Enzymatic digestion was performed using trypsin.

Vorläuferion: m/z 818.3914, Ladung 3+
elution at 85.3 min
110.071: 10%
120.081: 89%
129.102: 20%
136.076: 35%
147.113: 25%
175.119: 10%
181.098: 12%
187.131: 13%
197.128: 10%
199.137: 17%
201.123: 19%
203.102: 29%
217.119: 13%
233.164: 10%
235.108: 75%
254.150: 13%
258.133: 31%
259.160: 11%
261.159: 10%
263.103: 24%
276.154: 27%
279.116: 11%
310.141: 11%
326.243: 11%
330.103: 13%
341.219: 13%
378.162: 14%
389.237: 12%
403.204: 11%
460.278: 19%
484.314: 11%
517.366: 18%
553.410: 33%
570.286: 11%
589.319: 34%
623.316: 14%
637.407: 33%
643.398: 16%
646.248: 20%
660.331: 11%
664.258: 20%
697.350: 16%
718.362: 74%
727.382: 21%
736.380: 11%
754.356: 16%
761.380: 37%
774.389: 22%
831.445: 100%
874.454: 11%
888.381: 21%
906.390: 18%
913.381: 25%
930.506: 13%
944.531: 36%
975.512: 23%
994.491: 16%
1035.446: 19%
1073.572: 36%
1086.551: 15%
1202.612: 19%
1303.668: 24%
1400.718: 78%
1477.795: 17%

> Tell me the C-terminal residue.
Lysine, symbol K.

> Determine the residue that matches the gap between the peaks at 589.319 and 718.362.
Between the peaks lies a gap of 129.043, matching glutamate (E), for which the residue mass is 129.043.

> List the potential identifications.
DFDGTGALEFPTEEILEEAIEK (99%)

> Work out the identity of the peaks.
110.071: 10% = none
120.081: 89% = imm. F
129.102: 20% = y_1-H2O
136.076: 35% = none
147.113: 25% = y_1
175.119: 10% = none
181.098: 12% = none
187.131: 13% = none
197.128: 10% = none
199.137: 17% = none
201.123: 19% = none
203.102: 29% = none
217.119: 13% = none
233.164: 10% = none
235.108: 75% = a_2
254.150: 13% = none
258.133: 31% = none
259.160: 11% = none
261.159: 10% = none
263.103: 24% = b_2
276.154: 27% = y_2
279.116: 11% = none
310.141: 11% = none
326.243: 11% = none
330.103: 13% = none
341.219: 13% = none
378.162: 14% = none
389.237: 12% = y_3
403.204: 11% = none
460.278: 19% = y_4
484.314: 11% = none
517.366: 18% = none
553.410: 33% = none
570.286: 11% = none
589.319: 34% = y_5
623.316: 14% = none
637.407: 33% = none
643.398: 16% = none
646.248: 20% = b_7-H2O
660.331: 11% = none
664.258: 20% = b_7
697.350: 16% = none
718.362: 74% = y_6
727.382: 21% = none
736.380: 11% = none
754.356: 16% = none
761.380: 37% = none
774.389: 22% = y_13^2
831.445: 100% = y_7
874.454: 11% = none
888.381: 21% = b_9-H2O
906.390: 18% = b_9
913.381: 25% = none
930.506: 13% = none
944.531: 36% = y_8
975.512: 23% = none
994.491: 16% = none
1035.446: 19% = b_10-H2O
1073.572: 36% = y_9
1086.551: 15% = none
1202.612: 19% = y_10
1303.668: 24% = y_11
1400.718: 78% = y_12
1477.795: 17% = none

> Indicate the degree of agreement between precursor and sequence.
The deviation from the calculated m/z of 818.3917 is -0.4 ppm.

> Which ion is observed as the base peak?
m/z: 831.445 | Ion: y_7 | Description: the last 7 residues (LEEAIEK), charge 1+